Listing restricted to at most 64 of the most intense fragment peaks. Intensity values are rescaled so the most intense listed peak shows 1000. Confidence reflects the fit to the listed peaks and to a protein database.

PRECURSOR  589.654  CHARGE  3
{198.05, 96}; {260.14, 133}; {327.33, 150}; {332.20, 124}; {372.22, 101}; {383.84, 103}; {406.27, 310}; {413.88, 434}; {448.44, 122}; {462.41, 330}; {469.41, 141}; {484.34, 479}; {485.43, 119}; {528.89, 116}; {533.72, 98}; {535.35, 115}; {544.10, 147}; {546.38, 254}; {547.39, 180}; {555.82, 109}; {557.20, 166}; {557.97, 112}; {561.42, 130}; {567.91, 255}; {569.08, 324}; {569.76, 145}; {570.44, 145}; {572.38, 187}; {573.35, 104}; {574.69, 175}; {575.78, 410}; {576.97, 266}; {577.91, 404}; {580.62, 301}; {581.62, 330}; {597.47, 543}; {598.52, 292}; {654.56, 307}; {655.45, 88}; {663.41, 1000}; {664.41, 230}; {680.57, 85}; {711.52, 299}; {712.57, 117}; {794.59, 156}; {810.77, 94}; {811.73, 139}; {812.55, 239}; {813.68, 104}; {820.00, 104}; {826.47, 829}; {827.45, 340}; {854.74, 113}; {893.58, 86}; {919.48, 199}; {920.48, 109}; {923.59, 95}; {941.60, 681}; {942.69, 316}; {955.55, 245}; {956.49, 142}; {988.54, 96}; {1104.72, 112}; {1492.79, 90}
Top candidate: RTILIGGTEYAGEMKK
Certainty: 99%
Modified residues: none | Elemental formula: C77H131N21O24S | Calculated mass: 1765.9397 Da | Backbone bonds with an ion: 10 of 15 | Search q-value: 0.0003 | Protein match: Phosphoenolpyruvate carboxykinase (ATP) (pckA, P54418) | Taxon: Bacillus subtilis
Fragment matches:
  663.41 y(6)
  826.47 y(7)
  941.60 b(9)
  597.47 b(5)
  484.34 b(4)
  413.88 y(7)++
  827.45 y(7) isotope
  462.41 b(9)-H2O++
  942.69 b(9) isotope
  406.27 y(3)
  654.56 b(6)
  711.52 b(7)
  955.55 y(8)
  812.55 b(8)
  664.41 y(6) isotope
  557.20 y(10)++
  794.59 b(8)-H2O
  544.10 b(10)-H2O++
  956.49 y(8) isotope
  469.41 y(8)-H2O++
  332.20 y(6)++
  485.43 b(4) isotope
  712.57 b(7) isotope
  528.89 y(9)++
  535.35 y(4)
  1104.72 b(10)
  813.68 b(8) isotope
  372.22 y(10)+++
  923.59 b(9)-H2O
  1492.79 b(14)
  655.45 b(6) isotope

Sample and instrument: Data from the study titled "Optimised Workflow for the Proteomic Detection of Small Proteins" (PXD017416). The sample originates from Bacillus subtilis subsp. subtilis str. 168. Sample conditions: strain: 168 trp+; material: cells; extract: Lys-C digest; method: LTQ Orbitrap Elite, CID. The spectra were recorded with CID fragmentation. Fragment m/z values are accurate only to about 0.5.